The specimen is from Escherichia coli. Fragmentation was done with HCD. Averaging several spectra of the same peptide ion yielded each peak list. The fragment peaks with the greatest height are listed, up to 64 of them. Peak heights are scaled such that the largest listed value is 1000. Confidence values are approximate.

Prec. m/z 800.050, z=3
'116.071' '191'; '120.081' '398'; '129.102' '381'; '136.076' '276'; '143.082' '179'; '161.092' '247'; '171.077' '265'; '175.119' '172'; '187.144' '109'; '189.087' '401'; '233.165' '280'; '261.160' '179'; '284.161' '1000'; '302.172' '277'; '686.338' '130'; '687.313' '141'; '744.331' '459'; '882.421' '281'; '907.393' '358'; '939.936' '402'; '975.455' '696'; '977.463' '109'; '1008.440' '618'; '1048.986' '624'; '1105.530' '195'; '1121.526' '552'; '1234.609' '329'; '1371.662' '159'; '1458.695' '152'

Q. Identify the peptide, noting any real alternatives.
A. STLFADSFASHLLTYGGEYYR - 0.99

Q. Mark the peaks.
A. 120.081 [Imm-F] | 136.076 [Imm-Y] | 161.092 [a2] | 171.077 [b2-H2O] | 175.119 [y1] | 189.087 [b2] | 233.165 [int. LF-CO] | 261.160 [int. LF] | 284.161 [b3-H2O] | 302.172 [b3] | 686.338 [y11++] | 687.313 [y5] | 744.331 [y6] | 882.421 [y15++] | 907.393 [y7] | 939.936 [y16++] | 975.455 [y17++] | 1008.440 [y8] | 1048.986 [y18++] | 1105.530 [y19++] | 1121.526 [y9] | 1234.609 [y10] | 1371.662 [y11] | 1458.695 [y12]

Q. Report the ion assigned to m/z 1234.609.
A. The peak at m/z 1234.609 is y10: the last 10 residues (LLTYGGEYYR), charge 1+.

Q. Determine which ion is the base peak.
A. m/z 284.161 is assigned as b3-H2O, that is, the first 3 residues (STL), charge 1+ after loss of water.

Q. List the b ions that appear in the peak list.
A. b2 and b3.